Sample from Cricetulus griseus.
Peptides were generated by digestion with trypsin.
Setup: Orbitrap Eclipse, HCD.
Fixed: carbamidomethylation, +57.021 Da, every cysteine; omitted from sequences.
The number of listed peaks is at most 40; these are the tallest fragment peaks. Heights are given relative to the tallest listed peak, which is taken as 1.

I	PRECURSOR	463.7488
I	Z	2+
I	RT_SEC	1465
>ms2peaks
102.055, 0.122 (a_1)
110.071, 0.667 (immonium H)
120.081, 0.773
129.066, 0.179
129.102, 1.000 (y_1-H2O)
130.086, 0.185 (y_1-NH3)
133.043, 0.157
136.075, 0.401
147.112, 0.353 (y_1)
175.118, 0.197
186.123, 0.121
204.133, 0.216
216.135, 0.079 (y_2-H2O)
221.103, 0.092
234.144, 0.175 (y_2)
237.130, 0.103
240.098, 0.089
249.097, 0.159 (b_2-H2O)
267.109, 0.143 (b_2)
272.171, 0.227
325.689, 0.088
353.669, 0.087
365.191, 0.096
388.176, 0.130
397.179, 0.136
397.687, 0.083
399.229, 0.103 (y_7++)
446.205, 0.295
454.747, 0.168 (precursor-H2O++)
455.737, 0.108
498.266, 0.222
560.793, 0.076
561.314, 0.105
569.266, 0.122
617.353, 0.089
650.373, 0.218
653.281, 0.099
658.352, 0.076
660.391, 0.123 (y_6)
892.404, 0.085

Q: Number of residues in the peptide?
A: Residues: 8.

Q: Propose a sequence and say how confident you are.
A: EHVDVISK
Match confidence: 0.99

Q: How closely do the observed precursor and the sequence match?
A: Taking 463.7507 as the calculated m/z, the error equals -4.1 ppm.

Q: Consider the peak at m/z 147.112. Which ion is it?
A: m/z 147.112 is labelled y_1, which refers to the last residue (K), charge 1+.

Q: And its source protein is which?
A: Protein RRP5 homolog (Pdcd11, A0A061IFF9), residues 1758 to 1765; it is shared, with other genes numbering 2.